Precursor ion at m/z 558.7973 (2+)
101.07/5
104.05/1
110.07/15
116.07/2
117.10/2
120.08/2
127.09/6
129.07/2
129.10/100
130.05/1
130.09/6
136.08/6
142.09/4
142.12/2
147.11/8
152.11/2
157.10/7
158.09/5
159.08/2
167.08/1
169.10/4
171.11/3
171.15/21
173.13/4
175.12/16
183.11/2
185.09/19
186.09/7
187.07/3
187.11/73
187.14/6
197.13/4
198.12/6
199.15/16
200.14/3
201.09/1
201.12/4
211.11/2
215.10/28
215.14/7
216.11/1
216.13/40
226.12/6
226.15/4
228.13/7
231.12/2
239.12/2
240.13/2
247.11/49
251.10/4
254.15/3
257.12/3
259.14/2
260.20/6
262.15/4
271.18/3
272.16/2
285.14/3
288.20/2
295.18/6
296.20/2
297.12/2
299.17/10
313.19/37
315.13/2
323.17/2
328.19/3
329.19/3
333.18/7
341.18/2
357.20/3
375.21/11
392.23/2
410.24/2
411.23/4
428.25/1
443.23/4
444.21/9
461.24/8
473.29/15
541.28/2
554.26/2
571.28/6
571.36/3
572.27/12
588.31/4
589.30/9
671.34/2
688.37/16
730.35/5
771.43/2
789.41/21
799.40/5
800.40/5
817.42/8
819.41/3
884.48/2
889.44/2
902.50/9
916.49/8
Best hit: DVLTVQQGEK (99%)
Monoisotopic mass: 1115.5823 Da
Precursor mass error: -2.0 ppm
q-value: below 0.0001
Source protein: Protein arginine N-methyltransferase 1 (prm-1, Q7SD47)
Location: 294-303
Peaks accounted for: y_1 +K = 147.11, y_3 +GE = 333.18, y_4 +Q = 461.24, y_5 +Q = 589.30, y_6 +V = 688.37, y_7 +T = 789.41, y_8 +L = 902.50, b_2 +DV = 215.10, b_3 +L = 328.19, y_1-H2O = 129.10, y_1-NH3 = 130.09, y_4-NH3 = 444.21, y_5-H2O = 571.28, y_5-NH3 = 572.27, y_6-NH3 = 671.34, y_8-H2O = 884.48, y_8-NH3++ = 443.23, b_4-H2O = 411.23, a_2 = 187.11, QGE-H2O internal = 297.12, QGE internal = 315.13, TVQ internal = 329.19, imm Q = 101.07

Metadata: The sample was obtained from Neurospora crassa. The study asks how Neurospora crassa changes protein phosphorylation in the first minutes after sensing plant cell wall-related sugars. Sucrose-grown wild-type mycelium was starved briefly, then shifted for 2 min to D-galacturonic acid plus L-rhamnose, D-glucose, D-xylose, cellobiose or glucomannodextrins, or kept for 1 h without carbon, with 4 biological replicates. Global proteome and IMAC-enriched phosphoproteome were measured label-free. The sample: strain: FGSC 2489; genotype: wild type; medium: Vogel's salts, pre-grown on 2% sucrose; treatment: D-xylose; dose: 2 mM; time: 2 minute. Proteolysis was carried out with trypsin. Acquired on Q Exactive.